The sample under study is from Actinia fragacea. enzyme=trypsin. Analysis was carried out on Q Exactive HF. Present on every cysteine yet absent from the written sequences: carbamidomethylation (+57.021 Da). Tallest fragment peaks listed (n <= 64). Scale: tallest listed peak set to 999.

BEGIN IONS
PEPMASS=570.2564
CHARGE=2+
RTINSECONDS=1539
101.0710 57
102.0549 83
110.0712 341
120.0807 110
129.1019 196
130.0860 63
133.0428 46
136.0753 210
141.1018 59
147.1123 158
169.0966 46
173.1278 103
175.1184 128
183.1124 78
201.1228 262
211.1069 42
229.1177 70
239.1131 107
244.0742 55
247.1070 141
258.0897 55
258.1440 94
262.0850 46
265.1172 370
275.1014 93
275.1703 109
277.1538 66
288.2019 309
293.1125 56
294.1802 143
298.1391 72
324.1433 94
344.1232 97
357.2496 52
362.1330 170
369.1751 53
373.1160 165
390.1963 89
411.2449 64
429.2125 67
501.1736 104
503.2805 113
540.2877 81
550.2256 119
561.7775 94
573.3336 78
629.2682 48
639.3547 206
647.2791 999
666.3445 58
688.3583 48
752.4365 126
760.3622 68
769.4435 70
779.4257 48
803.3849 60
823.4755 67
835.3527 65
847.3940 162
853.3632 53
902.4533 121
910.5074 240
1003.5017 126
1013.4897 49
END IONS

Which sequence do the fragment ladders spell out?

Precursor m/z = 570.2564, charge = 2+, neutral mass = 1138.498 Da.

y ions read from the C-terminal end; the starting point is water plus a proton (19.018):
y1 147.1123: +128.0945 = K
y2 275.1703: +128.0580 = Q
y3 390.1963: +115.0260 = D
y4 550.2256: +160.0293 = C(+57.02)
y5 647.2791: +97.0535 = P
y6 760.3622: +113.0831 = L/I
y7 847.3940: +87.0318 = S
Whole peptide (MH+) minus the last y ion: 292.11 = a mass that would fit E + Y

Result: <292.11>SLPCDQK, incomplete where a mass is shown. Each L may be isoleucine.

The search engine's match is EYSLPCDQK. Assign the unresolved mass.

EY accounts for the 292.11 gap (calc. 292.106).
The peptide's calculated mass is 1138.496 Da.

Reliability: secure
Labelled peaks: 147.11 y1 +K | 275.17 y2 +Q | 390.20 y3 +D | 550.23 y4 +C | 647.28 y5 +P | 324.14 y5++ | 760.36 y6 +L | 847.39 y7 +S | 293.11 b2 +EY | 129.10 y1-H2O | 130.09 y1-NH3 | 258.14 y2-NH3 | 629.27 y5-H2O | 275.10 b2-H2O | 362.13 b3-H2O | 102.05 a1 | 265.12 a2 | 373.12 int(PCD) | 501.17 int(PCDQ) | 101.07 imm(Q) | 133.04 imm(C(cam)) | 136.08 imm(Y)
Probably mixed in: HTVDDGLDIR, charge 2, m/z 570.79; its peaks: 175.12 y1 | 239.11 b2 | 288.20 y2 | 573.33 y5 | 688.36 y6 | 803.38 y7 | 853.36 b8 | 902.45 y8 | 1003.50 y9